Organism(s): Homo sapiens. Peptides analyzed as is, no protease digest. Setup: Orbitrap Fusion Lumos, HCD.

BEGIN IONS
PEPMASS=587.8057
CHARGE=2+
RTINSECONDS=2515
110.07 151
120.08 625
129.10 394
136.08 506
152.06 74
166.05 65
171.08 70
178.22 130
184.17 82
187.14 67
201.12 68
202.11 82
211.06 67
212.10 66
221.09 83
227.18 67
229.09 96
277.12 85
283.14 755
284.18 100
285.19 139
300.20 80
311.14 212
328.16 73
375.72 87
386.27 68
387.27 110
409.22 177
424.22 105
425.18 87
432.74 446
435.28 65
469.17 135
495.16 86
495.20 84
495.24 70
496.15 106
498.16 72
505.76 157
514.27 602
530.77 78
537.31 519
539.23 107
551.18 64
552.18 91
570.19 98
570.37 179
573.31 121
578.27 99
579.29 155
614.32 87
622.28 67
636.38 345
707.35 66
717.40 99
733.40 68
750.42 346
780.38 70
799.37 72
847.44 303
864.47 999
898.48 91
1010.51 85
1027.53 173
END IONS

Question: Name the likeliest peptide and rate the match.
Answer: FYNNVKSRF
Certainty: firm

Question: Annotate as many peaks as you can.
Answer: Imm-F 120.08; Imm-Y 136.08; internal NN 229.09; a(2) 283.14; b(2) 311.14; internal NNV 328.16; y(6)^2 375.72; y(3) 409.22; y(7)-17^2 424.22; b(3) 425.18; y(7)^2 432.74; y(8)-17^2 505.76; y(8)^2 514.27; y(4) 537.31; b(4) 539.23; prec-17^2 579.29; y(5) 636.38; y(6)-17 733.40; y(6) 750.42; y(7)-17 847.44; y(7) 864.47; y(8)-17 1010.51; y(8) 1027.53

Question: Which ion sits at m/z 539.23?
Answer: Peak at m/z 539.23, assigned b(4): the first 4 residues (FYNN), charge 1+.

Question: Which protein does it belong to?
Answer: Rab effector MyRIP (MYRIP, Q8NFW9), residues 121 to 129.